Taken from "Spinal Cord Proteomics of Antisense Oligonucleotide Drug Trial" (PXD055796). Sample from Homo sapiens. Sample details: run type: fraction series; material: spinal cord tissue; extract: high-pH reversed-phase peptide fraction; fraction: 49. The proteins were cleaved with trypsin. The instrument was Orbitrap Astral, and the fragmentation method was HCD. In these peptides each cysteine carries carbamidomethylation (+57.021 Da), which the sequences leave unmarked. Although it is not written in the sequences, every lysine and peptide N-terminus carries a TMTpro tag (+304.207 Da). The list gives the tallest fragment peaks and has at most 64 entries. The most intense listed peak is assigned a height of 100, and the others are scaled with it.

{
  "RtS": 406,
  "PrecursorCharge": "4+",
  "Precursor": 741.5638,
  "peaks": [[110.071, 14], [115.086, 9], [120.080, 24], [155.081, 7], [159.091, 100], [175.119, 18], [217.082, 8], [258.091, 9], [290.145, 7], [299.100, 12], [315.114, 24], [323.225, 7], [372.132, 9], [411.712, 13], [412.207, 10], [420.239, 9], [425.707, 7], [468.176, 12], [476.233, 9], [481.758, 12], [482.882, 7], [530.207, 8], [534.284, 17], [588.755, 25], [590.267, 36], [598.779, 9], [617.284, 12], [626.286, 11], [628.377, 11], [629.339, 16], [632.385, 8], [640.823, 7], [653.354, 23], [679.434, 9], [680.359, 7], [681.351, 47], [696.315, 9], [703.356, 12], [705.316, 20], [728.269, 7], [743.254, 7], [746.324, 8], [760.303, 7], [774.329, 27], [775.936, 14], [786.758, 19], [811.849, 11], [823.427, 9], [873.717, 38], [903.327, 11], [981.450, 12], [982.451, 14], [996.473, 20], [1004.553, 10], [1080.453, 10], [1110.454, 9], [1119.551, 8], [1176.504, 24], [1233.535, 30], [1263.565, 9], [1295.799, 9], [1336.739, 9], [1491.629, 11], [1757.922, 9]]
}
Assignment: DNFWEM(+15.99)GDTGPCGPCSEIHYDR (99%)
Elemental formula: C119[13C]7H180N32[15N]2O43S3 | Calculated monoisotopic mass: 2962.2281 Da | Error: -0.7 ppm | Backbone bonds with an ion: 11 of 21 | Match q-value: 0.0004 | Protein: Alanine--tRNA ligase, cytoplasmic (AARS1, P49588) | Position in protein: 173-194 | Taxon: Homo sapiens | Neutral mass: 2962.226 Da
Fragment assignments:
110.071  imm(H)
120.080  imm(F)
155.081  int(GP)
159.091  imm(W)
175.119  y(1)
217.082  int(DT)
258.091  int(PC)
290.145  y(2)
315.114  int(GPC)
372.132  int(GPCG)
420.239  b(1)
534.284  b(2)
588.755  y(9)(2+)
590.267  y(4)
653.354  a(3)
681.351  b(3)
703.356  y(5)
774.329  y(13)(2+)
996.473  b(5)
1176.504  y(9)
1233.535  y(10)